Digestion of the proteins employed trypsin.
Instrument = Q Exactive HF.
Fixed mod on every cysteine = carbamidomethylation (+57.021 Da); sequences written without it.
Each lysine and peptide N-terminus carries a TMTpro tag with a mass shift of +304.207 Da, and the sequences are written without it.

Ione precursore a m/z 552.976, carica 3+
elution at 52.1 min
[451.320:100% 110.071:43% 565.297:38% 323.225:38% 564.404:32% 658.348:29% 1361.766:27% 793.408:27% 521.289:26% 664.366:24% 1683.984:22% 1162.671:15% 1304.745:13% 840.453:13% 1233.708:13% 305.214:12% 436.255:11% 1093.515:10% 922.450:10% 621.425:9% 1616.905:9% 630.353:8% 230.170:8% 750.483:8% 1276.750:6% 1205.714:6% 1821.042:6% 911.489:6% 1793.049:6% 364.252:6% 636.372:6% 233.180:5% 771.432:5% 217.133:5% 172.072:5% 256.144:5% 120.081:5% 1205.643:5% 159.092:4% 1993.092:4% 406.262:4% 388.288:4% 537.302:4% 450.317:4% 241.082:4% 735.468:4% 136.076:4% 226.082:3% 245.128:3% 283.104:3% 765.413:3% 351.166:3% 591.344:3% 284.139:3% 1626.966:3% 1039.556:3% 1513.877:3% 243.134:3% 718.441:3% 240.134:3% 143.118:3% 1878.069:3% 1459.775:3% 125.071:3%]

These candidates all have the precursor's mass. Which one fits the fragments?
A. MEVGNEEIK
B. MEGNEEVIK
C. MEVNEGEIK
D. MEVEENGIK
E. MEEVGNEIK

D - MEVEENGIK.

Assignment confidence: 99%
Peak annotations:
whole tag	305.214
b1	436.255
y1	451.320
a2	537.302
y2	564.404
b2	565.297
y3	621.425
a3	636.372
b3	664.366
y4-NH3	718.441
y4	735.468
a4	765.413
b4	793.408
b5	922.450
b7	1093.515